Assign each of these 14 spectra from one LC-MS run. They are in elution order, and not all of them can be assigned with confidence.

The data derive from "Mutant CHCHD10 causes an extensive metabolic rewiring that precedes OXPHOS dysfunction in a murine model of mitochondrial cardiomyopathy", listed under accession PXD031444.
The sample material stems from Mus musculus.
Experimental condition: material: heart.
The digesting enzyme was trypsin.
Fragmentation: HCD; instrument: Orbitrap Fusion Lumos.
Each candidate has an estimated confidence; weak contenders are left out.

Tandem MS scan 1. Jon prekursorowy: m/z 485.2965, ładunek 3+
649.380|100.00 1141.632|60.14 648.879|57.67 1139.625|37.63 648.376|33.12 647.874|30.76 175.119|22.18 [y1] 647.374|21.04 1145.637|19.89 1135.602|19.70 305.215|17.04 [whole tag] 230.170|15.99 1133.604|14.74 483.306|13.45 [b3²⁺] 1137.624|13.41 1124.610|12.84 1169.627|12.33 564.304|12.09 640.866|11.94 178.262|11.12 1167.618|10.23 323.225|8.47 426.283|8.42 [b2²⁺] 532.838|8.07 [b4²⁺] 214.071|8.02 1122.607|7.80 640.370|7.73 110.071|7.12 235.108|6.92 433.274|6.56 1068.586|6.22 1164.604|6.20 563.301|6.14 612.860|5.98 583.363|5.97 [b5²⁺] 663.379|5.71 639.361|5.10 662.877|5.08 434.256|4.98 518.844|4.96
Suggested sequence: [TMTpro]-NK[TMTpro]NVTNR
Match confidence: 90%
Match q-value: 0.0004 | Source protein: Integrin beta-1 (Itgb1, P09055) | Stretches of unproven order: N1-K2

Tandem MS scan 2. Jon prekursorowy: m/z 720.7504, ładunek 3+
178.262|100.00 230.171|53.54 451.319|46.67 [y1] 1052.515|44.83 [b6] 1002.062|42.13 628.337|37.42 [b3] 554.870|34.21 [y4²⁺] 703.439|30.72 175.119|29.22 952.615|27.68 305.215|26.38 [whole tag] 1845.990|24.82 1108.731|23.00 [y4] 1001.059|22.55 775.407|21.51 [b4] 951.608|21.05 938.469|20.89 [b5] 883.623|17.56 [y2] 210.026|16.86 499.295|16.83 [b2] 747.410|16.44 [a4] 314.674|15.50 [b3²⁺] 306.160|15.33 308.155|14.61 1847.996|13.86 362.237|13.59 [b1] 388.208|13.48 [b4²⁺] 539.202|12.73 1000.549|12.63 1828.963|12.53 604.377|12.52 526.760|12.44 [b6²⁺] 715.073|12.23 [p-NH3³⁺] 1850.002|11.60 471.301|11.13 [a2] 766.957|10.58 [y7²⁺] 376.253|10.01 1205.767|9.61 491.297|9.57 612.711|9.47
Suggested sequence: [TMTpro]-GHEFYNPQK[TMTpro]K[TMTpro]
Match confidence: 99%
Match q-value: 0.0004 | Source protein: mRNA export factor (Rae1, Q8C570) | Stretches of unproven order: P7-Q8

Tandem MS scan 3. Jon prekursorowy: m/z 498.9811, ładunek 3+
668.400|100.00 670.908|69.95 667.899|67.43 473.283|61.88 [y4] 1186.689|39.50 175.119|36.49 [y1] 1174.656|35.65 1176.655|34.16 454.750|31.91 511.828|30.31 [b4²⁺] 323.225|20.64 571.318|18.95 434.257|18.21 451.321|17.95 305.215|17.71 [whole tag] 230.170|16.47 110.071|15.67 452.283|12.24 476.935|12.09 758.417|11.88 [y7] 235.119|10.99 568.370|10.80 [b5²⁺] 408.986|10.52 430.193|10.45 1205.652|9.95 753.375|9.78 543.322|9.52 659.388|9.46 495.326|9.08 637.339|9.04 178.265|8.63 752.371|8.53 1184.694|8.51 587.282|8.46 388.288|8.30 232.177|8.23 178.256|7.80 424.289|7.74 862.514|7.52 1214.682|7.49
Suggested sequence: [TMTpro]-K[TMTpro]GIDLANR
Match confidence: 98%
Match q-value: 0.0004 | Source protein: Titin (Ttn, A2ASS6) | Stretches of unproven order: G2-D4, A6-N7

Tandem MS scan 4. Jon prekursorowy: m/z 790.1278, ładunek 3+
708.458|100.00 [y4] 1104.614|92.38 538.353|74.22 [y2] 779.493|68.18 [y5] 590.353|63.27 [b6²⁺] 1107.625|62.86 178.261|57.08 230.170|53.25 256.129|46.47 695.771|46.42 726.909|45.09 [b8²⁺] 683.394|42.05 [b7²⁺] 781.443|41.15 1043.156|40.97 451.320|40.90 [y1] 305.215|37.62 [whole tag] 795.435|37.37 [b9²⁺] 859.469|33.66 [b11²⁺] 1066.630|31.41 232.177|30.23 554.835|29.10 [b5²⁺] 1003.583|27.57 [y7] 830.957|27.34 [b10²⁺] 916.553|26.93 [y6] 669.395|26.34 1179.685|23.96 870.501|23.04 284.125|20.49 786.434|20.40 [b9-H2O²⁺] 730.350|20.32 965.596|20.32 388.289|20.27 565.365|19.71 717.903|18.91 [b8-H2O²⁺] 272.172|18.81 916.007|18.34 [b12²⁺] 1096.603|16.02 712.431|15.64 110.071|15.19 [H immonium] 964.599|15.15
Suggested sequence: [TMTpro]-GK[TMTpro]GEQAWSHAGISK[TMTpro]
Match confidence: 99%
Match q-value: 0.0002 | Source protein: Titin (Ttn, A2ASS6) | Stretches of unproven order: G1-Q5

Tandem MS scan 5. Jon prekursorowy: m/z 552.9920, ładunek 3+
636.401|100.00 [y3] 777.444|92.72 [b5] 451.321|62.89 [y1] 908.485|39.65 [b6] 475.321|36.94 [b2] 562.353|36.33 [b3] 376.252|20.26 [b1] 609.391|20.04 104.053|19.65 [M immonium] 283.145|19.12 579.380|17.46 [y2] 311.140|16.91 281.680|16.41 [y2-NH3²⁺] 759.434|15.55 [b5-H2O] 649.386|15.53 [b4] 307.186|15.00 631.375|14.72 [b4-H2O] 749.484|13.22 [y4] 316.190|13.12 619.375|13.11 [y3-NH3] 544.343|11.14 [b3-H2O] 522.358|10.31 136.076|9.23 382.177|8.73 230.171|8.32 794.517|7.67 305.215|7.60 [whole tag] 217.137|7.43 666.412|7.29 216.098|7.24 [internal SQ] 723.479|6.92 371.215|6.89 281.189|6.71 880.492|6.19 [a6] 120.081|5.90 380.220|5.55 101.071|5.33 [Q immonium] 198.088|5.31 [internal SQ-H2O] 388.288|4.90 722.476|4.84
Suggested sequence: [TMTpro]-AVSSQMIGQK[TMTpro]
Match confidence: 99%
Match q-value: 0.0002 | Source protein: Succinate--CoA ligase [ADP-forming] subunit beta, mitochondrial (Sucla2, Q9Z2I9) | Stretches of unproven order: none

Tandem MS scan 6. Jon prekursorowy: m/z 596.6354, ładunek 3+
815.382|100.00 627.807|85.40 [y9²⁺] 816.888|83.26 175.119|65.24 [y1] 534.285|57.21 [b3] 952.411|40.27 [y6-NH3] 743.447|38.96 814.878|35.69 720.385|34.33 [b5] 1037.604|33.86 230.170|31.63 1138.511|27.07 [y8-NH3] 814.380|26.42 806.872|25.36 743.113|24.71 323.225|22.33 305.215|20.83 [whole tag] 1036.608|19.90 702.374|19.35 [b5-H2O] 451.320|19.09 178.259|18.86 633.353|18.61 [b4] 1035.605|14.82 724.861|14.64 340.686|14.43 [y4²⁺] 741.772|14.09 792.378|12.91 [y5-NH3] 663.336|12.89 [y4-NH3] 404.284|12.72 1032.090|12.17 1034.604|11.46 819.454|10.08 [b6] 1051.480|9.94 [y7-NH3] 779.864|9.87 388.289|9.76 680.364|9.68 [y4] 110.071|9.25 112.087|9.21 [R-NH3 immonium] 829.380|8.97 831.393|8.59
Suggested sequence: [TMTpro]-GGDVSVC[Carbamidomethyl]EWYRR
Match confidence: 99%
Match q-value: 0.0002 | Source protein: Cytochrome c oxidase subunit 6B1 (Cox6b1, P56391) | Stretches of unproven order: G1-D3, C7-E8, W9-R11

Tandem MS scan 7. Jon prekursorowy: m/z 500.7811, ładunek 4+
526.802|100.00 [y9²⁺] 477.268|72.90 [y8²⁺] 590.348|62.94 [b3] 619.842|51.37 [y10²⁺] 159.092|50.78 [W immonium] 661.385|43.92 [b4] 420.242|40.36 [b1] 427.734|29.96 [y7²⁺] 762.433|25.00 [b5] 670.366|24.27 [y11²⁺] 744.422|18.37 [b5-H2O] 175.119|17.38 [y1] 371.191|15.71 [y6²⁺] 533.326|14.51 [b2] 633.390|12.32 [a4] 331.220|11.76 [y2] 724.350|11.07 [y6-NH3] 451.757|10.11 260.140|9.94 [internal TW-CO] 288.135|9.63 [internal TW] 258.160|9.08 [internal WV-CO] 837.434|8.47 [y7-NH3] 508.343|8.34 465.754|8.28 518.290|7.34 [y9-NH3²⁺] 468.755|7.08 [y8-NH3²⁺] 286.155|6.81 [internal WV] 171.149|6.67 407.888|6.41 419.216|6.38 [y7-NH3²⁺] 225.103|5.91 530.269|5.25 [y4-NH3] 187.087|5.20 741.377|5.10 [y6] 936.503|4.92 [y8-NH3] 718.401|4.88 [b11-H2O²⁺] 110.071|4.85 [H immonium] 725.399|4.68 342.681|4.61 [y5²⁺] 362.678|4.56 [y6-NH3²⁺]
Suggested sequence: [TMTpro]-DLGATWVVLGHSERR
Match confidence: 99%
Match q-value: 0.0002 | Source protein: Triosephosphate isomerase (Tpi1, P17751) | Stretches of unproven order: H11-E13

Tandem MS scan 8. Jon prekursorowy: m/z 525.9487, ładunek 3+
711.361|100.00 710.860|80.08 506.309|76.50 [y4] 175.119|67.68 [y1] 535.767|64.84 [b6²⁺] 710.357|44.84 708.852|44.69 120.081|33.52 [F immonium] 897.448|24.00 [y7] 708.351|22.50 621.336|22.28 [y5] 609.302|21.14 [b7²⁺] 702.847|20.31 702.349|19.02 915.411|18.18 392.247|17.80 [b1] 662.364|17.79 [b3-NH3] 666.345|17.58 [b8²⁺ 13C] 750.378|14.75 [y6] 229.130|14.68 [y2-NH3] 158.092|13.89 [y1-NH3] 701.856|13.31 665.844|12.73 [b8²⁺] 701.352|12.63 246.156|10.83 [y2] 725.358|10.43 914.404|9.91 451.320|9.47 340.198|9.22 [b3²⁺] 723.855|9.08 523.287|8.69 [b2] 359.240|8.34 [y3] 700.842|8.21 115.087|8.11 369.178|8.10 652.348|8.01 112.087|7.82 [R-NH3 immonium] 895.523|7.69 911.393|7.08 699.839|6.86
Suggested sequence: [TMTpro]-SMRFEDFLAR
Match confidence: 99%
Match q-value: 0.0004 | Source protein: 2-oxoglutarate dehydrogenase-like, mitochondrial (Ogdhl, E9Q7L0) | Stretches of unproven order: none

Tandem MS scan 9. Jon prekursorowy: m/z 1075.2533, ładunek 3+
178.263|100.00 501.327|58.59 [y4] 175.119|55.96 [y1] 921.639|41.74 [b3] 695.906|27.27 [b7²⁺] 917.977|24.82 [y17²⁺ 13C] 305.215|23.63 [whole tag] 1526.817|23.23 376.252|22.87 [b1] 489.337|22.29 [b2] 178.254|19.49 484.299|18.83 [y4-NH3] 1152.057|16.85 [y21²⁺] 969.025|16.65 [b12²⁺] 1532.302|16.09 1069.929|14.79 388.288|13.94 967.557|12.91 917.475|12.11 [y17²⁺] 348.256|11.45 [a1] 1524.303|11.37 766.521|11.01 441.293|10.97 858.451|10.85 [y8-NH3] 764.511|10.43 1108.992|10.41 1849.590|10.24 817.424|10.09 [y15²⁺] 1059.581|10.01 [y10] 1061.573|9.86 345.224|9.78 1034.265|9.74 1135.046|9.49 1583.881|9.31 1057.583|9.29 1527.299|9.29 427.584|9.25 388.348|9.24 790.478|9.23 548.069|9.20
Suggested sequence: [TMTpro]-ALK[TMTpro]PPC[Carbamidomethyl]DLSMQSVEIAGTTDGIRR
Match confidence: 90%
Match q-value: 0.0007 | Source protein: Long-chain-fatty-acid--CoA ligase 1 (Acsl1, P41216) | Stretches of unproven order: P4-D7, L8-S9, M10-S12, V13-E14, I15-D20, G21-R23

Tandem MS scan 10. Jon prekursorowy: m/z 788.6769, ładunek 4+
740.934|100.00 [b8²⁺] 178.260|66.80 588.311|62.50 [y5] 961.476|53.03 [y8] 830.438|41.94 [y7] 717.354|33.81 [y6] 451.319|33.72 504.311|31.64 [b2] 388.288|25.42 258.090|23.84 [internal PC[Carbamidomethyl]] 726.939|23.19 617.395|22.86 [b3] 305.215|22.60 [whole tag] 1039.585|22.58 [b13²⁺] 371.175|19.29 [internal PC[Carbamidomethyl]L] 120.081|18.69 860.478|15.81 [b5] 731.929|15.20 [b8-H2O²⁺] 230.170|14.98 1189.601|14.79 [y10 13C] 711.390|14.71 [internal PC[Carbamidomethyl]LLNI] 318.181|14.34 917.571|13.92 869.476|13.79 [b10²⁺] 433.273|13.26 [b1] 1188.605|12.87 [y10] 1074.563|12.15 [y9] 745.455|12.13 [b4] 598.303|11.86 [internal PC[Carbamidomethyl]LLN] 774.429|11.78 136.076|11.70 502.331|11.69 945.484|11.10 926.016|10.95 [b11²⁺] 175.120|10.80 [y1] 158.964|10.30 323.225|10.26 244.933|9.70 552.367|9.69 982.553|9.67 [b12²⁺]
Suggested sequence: [TMTpro]-QALQDTSK[TMTpro]PC[Carbamidomethyl]LLNIMIEPQSTR
Match confidence: 90%
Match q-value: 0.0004 | Source protein: 2-hydroxyacyl-CoA lyase 1 (Hacl1, Q9QXE0) | Stretches of unproven order: T6-K8, P9-C10, P18-T21

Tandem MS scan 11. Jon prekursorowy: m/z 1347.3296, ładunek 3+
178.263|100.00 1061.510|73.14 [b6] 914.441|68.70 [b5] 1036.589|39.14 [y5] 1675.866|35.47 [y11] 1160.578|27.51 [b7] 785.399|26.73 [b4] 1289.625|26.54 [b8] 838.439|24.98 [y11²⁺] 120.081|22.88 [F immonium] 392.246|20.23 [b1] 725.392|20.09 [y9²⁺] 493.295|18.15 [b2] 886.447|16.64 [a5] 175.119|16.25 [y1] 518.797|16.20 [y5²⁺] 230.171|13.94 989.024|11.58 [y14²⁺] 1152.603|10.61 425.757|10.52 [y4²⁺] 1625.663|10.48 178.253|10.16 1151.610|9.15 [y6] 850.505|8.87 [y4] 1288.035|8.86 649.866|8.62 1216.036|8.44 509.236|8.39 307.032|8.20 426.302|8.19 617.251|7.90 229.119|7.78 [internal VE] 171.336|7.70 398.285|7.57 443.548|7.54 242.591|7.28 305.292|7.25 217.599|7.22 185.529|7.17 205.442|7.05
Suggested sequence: [TMTpro]-STYEEFVEGTGSLDEDTSLPEGLQDWNK[TMTpro]ER
Match confidence: 90%
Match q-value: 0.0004 | Source protein: Mitochondrial inner membrane m-AAA protease component AFG3L2 (Afg3l2, Q8JZQ2) | Stretches of unproven order: Y3-E4, G9-D16, T17-L19, P20-E21, G22-Q24, N27-E29

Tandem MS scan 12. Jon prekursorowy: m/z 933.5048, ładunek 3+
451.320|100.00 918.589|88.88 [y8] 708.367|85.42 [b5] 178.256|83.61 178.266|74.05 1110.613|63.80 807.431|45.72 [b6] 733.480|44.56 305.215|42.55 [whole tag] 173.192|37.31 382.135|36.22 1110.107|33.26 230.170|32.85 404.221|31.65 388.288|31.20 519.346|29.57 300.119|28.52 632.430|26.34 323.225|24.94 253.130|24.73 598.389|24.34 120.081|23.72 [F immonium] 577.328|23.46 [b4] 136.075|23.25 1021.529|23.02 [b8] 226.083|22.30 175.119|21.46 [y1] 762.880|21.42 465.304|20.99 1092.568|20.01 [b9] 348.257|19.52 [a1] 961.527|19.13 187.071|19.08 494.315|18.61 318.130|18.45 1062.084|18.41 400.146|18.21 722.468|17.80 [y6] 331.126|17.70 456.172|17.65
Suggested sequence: [TMTpro]-AGSGMVVDAASSNGPFQPVALLHIR
Match confidence: 90%
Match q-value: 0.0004 | Source protein: Serine/threonine-protein phosphatase 2A 56 kDa regulatory subunit gamma isoform (Ppp2r5c, Q60996) | Stretches of unproven order: A1-G4, V7-D8, A10-Q17, P18-V19, A20-I24

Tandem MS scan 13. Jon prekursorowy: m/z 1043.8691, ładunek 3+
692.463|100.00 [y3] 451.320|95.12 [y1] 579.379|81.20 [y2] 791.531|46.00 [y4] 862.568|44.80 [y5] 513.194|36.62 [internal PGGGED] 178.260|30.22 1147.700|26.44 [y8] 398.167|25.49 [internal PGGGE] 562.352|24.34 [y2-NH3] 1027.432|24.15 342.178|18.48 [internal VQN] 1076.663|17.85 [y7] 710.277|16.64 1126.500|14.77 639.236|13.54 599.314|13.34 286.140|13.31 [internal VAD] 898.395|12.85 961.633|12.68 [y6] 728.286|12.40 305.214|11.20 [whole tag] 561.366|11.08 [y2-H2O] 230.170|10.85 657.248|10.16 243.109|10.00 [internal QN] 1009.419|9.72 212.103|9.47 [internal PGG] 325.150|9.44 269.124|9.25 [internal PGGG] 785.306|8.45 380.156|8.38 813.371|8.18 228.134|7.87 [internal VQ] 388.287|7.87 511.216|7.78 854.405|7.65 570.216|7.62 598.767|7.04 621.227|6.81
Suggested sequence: [Acetyl]-SEPGGGEDGSAGLEVSAVQNVADVAVLQK[TMTpro]
Match confidence: 90%
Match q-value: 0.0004 | Stretches of unproven order: S1-V21

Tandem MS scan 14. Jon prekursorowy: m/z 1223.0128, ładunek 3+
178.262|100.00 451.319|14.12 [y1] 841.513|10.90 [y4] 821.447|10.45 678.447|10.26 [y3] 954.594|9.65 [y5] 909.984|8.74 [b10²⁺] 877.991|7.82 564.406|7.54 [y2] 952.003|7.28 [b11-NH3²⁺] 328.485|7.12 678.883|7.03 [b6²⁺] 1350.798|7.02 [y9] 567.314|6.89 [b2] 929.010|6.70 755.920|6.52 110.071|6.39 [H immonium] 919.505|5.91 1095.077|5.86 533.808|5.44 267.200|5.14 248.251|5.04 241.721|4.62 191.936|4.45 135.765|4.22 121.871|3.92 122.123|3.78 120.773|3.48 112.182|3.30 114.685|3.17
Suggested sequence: [TMTpro]-FDK[TMTpro]IEDMAM[Oxidation]LTFLHEPAVLYNLK[TMTpro]
Match confidence: 45%
Runners-up: [TMTpro]-FDK[TMTpro]IEDM[Oxidation]AMLTFLHEPAVLYNLK[TMTpro], probability 45%
Positional isomers that this scan does not fully resolve.